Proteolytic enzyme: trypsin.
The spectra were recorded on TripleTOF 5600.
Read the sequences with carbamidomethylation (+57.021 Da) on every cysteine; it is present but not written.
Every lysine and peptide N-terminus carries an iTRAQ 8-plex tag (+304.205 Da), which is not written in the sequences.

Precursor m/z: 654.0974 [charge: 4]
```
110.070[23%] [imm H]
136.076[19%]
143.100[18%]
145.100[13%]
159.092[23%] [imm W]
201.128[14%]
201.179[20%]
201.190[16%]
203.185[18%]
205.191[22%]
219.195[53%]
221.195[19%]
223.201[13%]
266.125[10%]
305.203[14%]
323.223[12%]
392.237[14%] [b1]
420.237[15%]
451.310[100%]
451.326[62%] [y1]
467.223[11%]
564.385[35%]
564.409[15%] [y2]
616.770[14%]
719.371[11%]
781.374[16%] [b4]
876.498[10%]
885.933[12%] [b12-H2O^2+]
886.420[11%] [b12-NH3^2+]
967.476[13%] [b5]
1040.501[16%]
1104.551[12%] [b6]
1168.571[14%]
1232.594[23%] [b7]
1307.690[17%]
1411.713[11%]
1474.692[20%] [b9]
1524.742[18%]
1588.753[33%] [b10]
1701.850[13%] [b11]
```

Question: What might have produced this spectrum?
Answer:
- SM[Oxidation]QNWHQLENLSNFIK - firm

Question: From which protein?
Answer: Calponin (CNN2, A0ABI8A920), residues 97 to 112.

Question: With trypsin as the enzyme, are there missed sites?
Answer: The peptide contains none.

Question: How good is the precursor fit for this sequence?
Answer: theoretical_mz=654.0980; error=-1.0 ppm.